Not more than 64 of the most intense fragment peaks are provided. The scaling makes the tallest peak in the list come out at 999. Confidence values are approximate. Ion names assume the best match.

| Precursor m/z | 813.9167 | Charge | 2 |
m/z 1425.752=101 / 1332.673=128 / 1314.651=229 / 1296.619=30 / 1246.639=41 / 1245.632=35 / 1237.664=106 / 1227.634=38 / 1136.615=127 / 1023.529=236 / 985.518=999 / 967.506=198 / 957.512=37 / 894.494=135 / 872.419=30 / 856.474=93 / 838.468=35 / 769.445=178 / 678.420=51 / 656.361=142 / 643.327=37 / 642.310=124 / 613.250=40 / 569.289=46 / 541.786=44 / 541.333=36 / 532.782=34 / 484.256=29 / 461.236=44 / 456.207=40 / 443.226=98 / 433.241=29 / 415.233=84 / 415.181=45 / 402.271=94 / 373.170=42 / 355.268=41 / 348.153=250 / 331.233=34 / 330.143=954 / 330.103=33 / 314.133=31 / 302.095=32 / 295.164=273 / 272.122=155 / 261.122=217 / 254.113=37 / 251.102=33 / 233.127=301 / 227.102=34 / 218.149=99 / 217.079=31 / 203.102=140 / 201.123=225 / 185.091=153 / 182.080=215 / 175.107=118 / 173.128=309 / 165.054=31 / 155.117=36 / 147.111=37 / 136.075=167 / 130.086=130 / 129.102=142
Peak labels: 136.075 = immonium Y; 182.080 = y1; 295.164 = y2; 302.095 = int DAD; 314.133 = int SEP; 330.143 = int PYS-H2O; 348.153 = int PYS; 355.268 = b3; 415.181 = int IDAD; 461.236 = int PYSI; 484.256 = b9-H2O(2+); 532.782 = b10-H2O(2+); 541.333 = b5; 541.786 = b10(2+); 642.310 = y5; 656.361 = b6; 769.445 = b7; 838.468 = b8-H2O; 856.474 = b8; 967.506 = b9-H2O; 985.518 = b9; 1227.634 = b11-H2O; 1245.632 = b11; 1246.639 = b11 isotope; 1314.651 = b12-H2O; 1332.673 = b12
Rank 1: KLIDADLSEPYSIY, confident
Modifications: none
Chemical formula: C75H115N15O25
Calculated mass: 1625.8189 Da
Intensity explained: 55%
Bonds covered: 10 of 13
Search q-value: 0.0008

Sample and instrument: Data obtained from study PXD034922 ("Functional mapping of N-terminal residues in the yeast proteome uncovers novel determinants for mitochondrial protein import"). Sample source (organism): Saccharomyces cerevisiae. Conditions of this sample: strain: BY4741; material: cells; genotype: MAK3-protein A tagged; treatment: bait Mak3p (NatC); extract: IgG affinity purification of translating ribosomes (sel-TRAP). Proteins were proteolysed with trypsin. Mass spectrometer Q Exactive, fragmentation HCD.